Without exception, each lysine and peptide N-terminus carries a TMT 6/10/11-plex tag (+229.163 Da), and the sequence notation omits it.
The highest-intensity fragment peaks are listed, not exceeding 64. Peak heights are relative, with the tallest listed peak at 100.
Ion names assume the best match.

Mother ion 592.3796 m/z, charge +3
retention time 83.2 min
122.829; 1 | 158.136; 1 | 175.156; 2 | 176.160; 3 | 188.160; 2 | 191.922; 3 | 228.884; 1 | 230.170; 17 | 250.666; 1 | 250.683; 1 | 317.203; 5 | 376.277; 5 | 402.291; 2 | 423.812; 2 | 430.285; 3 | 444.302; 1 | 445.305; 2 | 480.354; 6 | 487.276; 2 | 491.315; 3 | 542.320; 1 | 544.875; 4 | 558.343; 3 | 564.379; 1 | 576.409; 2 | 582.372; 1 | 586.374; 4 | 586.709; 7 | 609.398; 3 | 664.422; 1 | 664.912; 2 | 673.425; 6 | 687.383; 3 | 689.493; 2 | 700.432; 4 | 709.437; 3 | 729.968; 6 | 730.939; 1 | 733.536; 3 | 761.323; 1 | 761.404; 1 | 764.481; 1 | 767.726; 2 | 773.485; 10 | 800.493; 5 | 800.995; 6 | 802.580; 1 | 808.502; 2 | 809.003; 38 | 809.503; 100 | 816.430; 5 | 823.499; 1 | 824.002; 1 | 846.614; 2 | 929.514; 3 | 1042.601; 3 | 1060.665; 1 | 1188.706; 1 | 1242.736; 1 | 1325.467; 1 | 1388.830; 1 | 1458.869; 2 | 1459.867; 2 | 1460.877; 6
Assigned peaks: 376.277 y_1 +K | 733.536 y_2 +K | 846.614 y_3 +I | 423.812 y_3(2+) | 480.354 y_4(2+) +I | 544.875 y_5(2+) +E | 609.398 y_6(2+) +E | 673.425 y_7(2+) +Q | 729.968 y_8(2+) +I | 317.203 b_1 +S | 430.285 b_2 +I | 558.343 b_3 +Q | 687.383 b_4 +E | 816.430 b_5 +E | 929.514 b_6 +I | 1042.601 b_7 +I | 700.432 b_8(2+) +K | 664.422 y_7-18(2+) | 664.912 y_7-17(2+) | 402.291 a_2 | 586.374 prec-18(3+) | 586.709 prec-17(3+) | 230.170 intact tag
Rank 1: SIQEEIIKK, very high
Theoretical neutral mass: 1774.1173 Da
Precursor mass error: -0.2 ppm
Backbone bonds with an ion: 8 of 8
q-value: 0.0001
Organism: Lacticaseibacillus rhamnosus

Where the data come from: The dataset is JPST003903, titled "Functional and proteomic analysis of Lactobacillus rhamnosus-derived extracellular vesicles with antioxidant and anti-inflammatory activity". The sample derives from Lacticaseibacillus rhamnosus. Recorded for this sample: strain: BS-Pro-8 (KCTC 15876BP); material: bacterial vesicles (extracellular vesicles and cell-derived vesicles, pooled); method: TMT 6-plex, nano-LC C18, Orbitrap Exploris 480; tmt channels: extracellular vesicles and cell-derived vesicles. Digestion protease: trypsin. Fragmentation technique: HCD.